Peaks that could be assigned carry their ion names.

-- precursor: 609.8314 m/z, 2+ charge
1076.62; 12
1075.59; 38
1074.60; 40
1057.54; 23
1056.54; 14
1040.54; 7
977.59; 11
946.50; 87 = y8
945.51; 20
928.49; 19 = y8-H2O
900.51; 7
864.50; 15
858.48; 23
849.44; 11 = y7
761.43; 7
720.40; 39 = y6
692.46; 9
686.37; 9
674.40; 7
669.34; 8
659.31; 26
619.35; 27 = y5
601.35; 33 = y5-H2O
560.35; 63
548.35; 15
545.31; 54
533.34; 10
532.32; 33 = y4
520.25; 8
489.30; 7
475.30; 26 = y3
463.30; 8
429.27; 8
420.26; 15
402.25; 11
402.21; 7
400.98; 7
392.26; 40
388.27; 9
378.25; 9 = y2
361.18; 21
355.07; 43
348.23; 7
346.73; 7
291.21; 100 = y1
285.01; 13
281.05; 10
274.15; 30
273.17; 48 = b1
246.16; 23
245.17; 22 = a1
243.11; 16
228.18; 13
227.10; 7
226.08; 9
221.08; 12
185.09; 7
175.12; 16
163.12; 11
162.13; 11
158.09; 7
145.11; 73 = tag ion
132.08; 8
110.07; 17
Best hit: [iTRAQ4plex]-QPETSGPSK[iTRAQ4plex]
Confidence in the match: 99%
Modified residues: an iTRAQ 4-plex tag on the N-terminus and an iTRAQ 4-plex tag on K9
Monoisotopic mass: 1217.6496 Da
Error: -1.1 ppm
Cleavages seen: 8 of 8
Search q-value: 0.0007
Order not shown by the fragments: none

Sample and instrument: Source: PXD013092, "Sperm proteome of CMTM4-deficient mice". The sample comes from Mus musculus. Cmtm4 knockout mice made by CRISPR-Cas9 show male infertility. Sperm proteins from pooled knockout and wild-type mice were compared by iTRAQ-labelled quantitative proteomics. Digestion enzyme: trypsin. Mass spectrometer used: Q Exactive.